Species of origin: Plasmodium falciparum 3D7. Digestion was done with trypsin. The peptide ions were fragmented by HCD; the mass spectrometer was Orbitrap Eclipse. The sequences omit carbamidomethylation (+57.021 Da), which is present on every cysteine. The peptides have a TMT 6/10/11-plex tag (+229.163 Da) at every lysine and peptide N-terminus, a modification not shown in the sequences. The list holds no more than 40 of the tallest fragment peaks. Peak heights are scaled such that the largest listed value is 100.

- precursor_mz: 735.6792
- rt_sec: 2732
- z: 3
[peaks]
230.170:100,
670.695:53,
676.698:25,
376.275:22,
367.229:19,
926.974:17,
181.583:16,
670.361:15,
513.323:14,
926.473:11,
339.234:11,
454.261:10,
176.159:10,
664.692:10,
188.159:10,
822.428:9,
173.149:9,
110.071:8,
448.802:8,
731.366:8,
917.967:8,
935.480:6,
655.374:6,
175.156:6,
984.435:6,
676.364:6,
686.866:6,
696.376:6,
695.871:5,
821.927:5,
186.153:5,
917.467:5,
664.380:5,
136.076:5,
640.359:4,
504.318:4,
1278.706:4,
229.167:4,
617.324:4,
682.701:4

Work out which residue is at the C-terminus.
That is lysine (K).

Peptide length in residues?
Number of residues: 11.

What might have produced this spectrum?
HSYNS(+79.97)S(+79.97)DEYKK (90%)

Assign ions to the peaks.
mz,ion
110.071,imm(H)
136.076,imm(Y)
230.170,whole tag
339.234,a1
367.229,b1
376.275,y1
448.802,y3++
454.261,b2
504.318,y4-H2O++
513.323,y4++
617.324,b3
731.366,b4

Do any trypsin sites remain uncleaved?
1 missed: after K10.

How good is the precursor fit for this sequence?
The calculated m/z is 735.6793, so the error is -0.1 ppm.

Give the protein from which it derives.
Cyclin-dependent kinase 2 homolog (PF3D7_0417800, Q8I1Q9), residues 43 to 53.

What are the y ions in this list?
y1, y3 and y4.